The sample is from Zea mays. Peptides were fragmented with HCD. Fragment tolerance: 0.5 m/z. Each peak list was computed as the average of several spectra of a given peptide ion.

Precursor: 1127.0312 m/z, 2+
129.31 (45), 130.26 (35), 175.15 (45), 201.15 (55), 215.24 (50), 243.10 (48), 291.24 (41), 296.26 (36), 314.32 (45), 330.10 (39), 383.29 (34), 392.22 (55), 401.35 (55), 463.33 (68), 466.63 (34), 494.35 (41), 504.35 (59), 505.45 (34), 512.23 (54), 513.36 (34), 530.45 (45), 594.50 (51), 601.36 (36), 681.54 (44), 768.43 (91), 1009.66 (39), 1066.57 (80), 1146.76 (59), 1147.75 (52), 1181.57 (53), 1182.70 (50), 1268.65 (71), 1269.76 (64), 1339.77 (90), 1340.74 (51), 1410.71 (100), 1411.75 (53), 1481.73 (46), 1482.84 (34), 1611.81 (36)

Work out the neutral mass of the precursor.
(m/z − 1.00728) × 2 = 2252.048 Da.

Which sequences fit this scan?
EIASEIEAAASDGLQSSMATSGK [very high]

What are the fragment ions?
{"y15": 1410.71, "y8": 768.43, "y14": 1339.77, "y11": 1066.57, "y13": 1268.65, "y5": 463.33, "y13 13C": 1269.76, "y4": 392.22, "b4": 401.35, "b5-H2O": 512.23, "y15 13C": 1411.75, "y12": 1181.57, "y6": 594.50, "y14 13C": 1340.74, "y12 13C": 1182.70, "a2": 215.24, "b2": 243.10, "y16": 1481.73, "b5": 530.45, "b3": 314.32, "y7": 681.54, "y3": 291.24, "y10": 1009.66, "b3-H2O": 296.26, "y16 13C": 1482.84, "b4-H2O": 383.29}

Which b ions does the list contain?
b2, b3, b4 and b5.

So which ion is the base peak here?
m/z 1410.71 = y15; the last 15 residues (AASDGLQSSMATSGK), charge 1+.

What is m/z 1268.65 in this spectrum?
The peak at m/z 1268.65 is assigned to y13, which represents the last 13 residues (SDGLQSSMATSGK), charge 1+.